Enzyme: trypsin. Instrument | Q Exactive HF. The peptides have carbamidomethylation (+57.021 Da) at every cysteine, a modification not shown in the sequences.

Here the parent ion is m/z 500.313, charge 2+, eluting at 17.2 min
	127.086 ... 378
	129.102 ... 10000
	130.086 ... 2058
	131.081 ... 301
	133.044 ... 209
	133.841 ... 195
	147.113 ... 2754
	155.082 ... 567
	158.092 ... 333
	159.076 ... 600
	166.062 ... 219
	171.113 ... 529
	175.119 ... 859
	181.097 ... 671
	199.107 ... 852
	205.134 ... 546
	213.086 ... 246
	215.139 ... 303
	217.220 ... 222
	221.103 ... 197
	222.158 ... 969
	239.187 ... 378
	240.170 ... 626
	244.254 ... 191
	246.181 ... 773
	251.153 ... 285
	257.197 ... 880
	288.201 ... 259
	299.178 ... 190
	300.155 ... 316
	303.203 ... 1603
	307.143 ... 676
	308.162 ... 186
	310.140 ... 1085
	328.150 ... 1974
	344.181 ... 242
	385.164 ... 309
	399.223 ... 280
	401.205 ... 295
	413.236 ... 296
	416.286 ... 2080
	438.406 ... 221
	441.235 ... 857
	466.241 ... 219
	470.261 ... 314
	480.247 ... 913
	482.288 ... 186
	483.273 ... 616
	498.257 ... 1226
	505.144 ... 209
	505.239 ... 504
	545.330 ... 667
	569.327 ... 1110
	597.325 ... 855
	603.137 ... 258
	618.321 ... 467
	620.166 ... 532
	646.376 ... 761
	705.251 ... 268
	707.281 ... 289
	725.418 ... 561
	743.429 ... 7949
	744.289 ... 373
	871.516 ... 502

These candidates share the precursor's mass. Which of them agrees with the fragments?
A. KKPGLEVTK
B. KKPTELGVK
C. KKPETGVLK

B, i.e. KKPTELGVK.

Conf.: 99%
Marked peaks:
ion	m/z
y1-H2O	129.10
y7	743.43
y1	147.11
y4	416.29
y1-NH3	130.09
int PTE	328.15
y3	303.20
int PTELG	498.26
int PTE-H2O	310.14
b2	257.20
int PTEL	441.24
int PTELGV	597.33
y2	246.18
y6	646.38
y5	545.33
b2-NH3	240.17
y7-H2O	725.42
y8	871.52
b2-H2O	239.19
int ELG	300.16
int TELG	401.21
int ELGV	399.22
int TEL	344.18